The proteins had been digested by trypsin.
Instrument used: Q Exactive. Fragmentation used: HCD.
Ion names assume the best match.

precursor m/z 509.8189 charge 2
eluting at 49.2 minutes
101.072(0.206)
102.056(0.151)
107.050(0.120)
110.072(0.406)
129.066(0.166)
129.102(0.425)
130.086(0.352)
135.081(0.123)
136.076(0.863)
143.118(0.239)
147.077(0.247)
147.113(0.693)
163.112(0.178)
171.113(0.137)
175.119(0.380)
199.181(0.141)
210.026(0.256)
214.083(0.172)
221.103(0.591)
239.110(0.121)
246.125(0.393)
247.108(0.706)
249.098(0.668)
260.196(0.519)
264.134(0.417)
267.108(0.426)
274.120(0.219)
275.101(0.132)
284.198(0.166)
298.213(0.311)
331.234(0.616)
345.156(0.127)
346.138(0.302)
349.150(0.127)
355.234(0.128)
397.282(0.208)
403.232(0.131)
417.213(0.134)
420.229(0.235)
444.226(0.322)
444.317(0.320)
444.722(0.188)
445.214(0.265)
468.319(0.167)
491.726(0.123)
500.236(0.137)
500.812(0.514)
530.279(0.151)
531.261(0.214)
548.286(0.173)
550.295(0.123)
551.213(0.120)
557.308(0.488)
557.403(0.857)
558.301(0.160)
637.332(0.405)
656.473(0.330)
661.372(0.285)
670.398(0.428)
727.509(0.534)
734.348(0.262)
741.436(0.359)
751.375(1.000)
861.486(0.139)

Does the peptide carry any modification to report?
No, nothing to report.

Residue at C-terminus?
It is lysine (K).

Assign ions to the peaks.
  101.072 a1
  129.102 y1-H2O
  130.086 y1-NH3
  136.076 immonium Y
  143.118 internal-AV-CO
  147.113 y1
  171.113 internal-AV
  260.196 y2
  264.134 a2
  274.120 b2-H2O
  275.101 b2-NH3
  284.198 internal-AVL
  298.213 internal-LIA
  331.234 y3
  345.156 b3-H2O
  346.138 b3-NH3
  397.282 internal-AVLI
  444.226 b4-H2O
  444.317 y4
  445.214 b4-NH3
  500.812 precursor-H2O++
  557.308 b5-H2O
  557.403 y5
  656.473 y6
  670.398 b6-H2O
  727.509 y7
  741.436 b7-H2O

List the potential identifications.
QYAVLIALK (99%)
Probably mixed in: EHNSFVER, 2+, precursor 509.24. Ions: y1 175.119, b2 267.108, y3 403.232, y4 550.295, y5 637.332, y6 751.375